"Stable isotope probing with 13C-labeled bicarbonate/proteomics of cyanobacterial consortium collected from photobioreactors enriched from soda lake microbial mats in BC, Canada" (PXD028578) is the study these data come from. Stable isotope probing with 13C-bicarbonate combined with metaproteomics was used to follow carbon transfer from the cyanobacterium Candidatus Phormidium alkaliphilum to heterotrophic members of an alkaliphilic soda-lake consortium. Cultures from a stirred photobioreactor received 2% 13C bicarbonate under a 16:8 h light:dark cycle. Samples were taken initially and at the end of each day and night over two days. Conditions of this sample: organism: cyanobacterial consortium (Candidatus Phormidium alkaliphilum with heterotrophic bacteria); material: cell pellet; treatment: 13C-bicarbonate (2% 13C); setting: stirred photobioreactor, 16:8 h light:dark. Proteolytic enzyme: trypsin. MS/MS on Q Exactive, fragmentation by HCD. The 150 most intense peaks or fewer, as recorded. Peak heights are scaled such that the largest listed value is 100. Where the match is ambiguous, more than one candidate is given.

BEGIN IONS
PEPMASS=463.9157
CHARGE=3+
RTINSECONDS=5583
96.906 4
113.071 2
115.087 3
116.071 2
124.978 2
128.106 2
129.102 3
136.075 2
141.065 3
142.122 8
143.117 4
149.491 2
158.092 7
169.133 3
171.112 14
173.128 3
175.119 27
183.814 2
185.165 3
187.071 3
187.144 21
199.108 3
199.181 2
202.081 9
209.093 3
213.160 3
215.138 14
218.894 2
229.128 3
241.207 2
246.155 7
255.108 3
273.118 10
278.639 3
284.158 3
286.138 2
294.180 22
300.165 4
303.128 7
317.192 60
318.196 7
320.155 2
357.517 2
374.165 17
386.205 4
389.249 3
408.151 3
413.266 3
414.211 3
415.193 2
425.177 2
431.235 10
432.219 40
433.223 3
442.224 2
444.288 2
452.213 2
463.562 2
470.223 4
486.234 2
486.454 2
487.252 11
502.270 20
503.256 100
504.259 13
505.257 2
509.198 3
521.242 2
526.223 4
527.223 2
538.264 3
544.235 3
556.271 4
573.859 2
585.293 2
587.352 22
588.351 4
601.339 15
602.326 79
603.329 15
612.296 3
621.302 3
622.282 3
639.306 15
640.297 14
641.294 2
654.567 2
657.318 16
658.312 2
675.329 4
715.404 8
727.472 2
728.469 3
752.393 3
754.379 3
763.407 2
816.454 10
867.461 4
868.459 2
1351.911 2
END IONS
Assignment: ITSNASTIVAN[Deamidated]AAR (high)
Modifications: deamidation on N11; Elemental formula: C57H100N18O22; Calculated mass: 1388.7260 Da; Precursor error: -0.5 ppm; Matched intensity: 67%; Cleavages seen: 10 of 13; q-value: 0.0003; Observed mass: 1388.725 Da
Ions assigned: 175.119 = y1 +R | 246.155 = y2 +A | 317.192 = y3 +A | 432.219 = y4 +N[Deamidated] | 503.256 = y5 +A | 602.326 = y6 +V | 715.404 = y7 +I | 816.454 = y8 +T | 215.138 = b2 +IT | 487.252 = b5 +SNA | 675.329 = b7 +ST | 158.092 = y1-NH3 | 229.128 = y2-NH3 | 300.165 = y3-NH3 | 414.211 = y4-H2O | 415.193 = y4-NH3 | 486.234 = y5-NH3 | 585.293 = y6-NH3 | 284.158 = b3-H2O | 470.223 = b5-NH3 | 556.271 = b6-H2O | 657.318 = b7-H2O | 187.144 = a2 | 143.117 = int(VA-CO) | 171.112 = int(VA) | 185.165 = int(IV-CO) | 187.071 = int(AN[Deamidated]) | 202.081 = int(SN) | 213.160 = int(IV) | 255.108 = int(SNA-H2O) | 273.118 = int(SNA) | 286.138 = int(VAN[Deamidated]) | 303.128 = int(TSN) | 374.165 = int(TSNA) | 318.196 = y3 iso1 | 433.223 = y4 iso1 | 504.259 = y5 iso1 | 603.329 = y6 iso1